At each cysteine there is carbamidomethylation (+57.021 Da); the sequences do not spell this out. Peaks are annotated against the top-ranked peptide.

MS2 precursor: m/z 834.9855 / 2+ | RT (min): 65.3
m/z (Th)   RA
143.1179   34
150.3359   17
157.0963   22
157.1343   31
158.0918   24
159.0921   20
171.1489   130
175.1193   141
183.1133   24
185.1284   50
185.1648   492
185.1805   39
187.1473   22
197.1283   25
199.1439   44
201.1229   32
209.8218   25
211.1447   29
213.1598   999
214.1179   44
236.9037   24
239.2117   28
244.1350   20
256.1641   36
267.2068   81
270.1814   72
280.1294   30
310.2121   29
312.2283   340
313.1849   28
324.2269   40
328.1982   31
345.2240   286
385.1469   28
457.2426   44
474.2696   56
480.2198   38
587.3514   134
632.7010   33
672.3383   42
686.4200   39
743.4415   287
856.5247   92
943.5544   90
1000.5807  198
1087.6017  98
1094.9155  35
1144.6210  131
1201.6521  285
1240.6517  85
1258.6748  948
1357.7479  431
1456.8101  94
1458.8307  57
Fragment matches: {"157.0963": "internal VG", "158.0918": "y1-NH3", "171.1489": "internal VV-CO", "175.1193": "y1", "183.1133": "internal SL-H2O", "185.1648": "a2", "199.1439": "internal VV", "201.1229": "internal SL", "213.1598": "b2", "214.1179": "internal VGG", "256.1641": "internal VVG", "270.1814": "internal LGV", "312.2283": "b3", "313.1849": "internal VVGG", "328.1982": "y3-NH3", "345.2240": "y3", "457.2426": "y4-NH3", "474.2696": "y4", "587.3514": "y5", "686.4200": "y6", "743.4415": "y7", "856.5247": "y8", "943.5544": "y9", "1000.5807": "y10", "1087.6017": "y11", "1201.6521": "y13", "1258.6748": "y14", "1357.7479": "y15", "1456.8101": "y16"}
Best candidate: VLVVGGGSGSLGVIEGLR
How sure: confident, 99%
Other candidates: none
Mods: none; Molecular formula: C73H129N21O23; Theoretical neutral mass: 1667.9570 Da; Precursor mass error: -0.3 ppm; Backbone bonds with an ion: 14 of 17; Protein: Apoptosis-inducing factor 1 (MMYC01_208310, A0A175VVJ6); Organism: Madurella mycetomatis; Residues the ladder does not order: V1-L2, G16-L17

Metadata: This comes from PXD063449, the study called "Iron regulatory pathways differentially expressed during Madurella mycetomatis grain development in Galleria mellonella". The sample was obtained from Madurella mycetomatis. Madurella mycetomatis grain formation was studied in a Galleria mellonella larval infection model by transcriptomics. Experimental condition: strain: MM55; material: mycelia; treatment: iron limitation; time: 7 days; medium: iron-deplete yeast nitrogen base with glucose and glutamine, pH 6.5; extract: SDS lysate, FASP tryptic digest. The protease used was trypsin. Fragmentation by HCD; spectra measured on Q Exactive.